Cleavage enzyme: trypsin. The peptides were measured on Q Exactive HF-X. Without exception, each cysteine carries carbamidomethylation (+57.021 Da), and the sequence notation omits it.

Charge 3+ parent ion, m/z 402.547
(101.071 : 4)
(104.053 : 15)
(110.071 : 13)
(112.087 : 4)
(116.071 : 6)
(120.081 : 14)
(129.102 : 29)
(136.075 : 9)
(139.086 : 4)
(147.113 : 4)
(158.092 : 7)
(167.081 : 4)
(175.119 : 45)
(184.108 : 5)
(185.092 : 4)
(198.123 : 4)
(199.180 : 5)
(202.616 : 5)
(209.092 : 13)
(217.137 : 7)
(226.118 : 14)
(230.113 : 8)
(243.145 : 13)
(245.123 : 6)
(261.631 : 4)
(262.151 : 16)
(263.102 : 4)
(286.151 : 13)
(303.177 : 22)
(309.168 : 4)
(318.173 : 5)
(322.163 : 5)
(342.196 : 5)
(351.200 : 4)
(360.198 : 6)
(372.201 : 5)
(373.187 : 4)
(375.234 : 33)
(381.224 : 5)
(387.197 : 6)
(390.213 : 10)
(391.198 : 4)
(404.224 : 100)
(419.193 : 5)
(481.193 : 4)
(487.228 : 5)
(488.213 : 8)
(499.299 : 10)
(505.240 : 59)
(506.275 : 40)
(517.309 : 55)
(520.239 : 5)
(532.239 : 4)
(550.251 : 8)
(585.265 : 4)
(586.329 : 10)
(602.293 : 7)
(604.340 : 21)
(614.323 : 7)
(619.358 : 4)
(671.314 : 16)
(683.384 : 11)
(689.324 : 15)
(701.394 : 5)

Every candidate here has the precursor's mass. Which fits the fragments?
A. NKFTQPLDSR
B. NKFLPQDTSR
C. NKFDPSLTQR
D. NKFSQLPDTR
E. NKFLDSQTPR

Answer: C (NKFDPSLTQR). Matched b and y fragment ions: 4 for A, 4 for B, 13 for C, 4 for D and 3 for E.

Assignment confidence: near certain, 99%
Marked peaks: {"y1": 175.119, "y2": 303.177, "y3": 404.224, "y3^2+": 202.616, "y4": 517.309, "y5": 604.340, "y6": 701.394, "y6^2+": 351.200, "b2": 243.145, "b3": 390.213, "b4": 505.240, "b5": 602.293, "b6": 689.324, "y1-NH3": 158.092, "y2-NH3": 286.151, "y3-NH3": 387.197, "y4-H2O": 499.299, "y5-H2O": 586.329, "y6-H2O": 683.384, "y6-H2O^2+": 342.196, "b2-NH3": 226.118, "b3-H2O": 372.201, "b3-NH3": 373.187, "b4-H2O": 487.228, "b4-NH3": 488.213, "b5-NH3": 585.265, "b6-H2O": 671.314, "internal PS-H2O": 167.081, "internal PS": 185.092, "internal TQ": 230.113, "internal FD": 263.102, "internal KFD": 391.198, "Imm-Q": 101.071, "Imm-R-NH3": 112.087, "Imm-F": 120.081}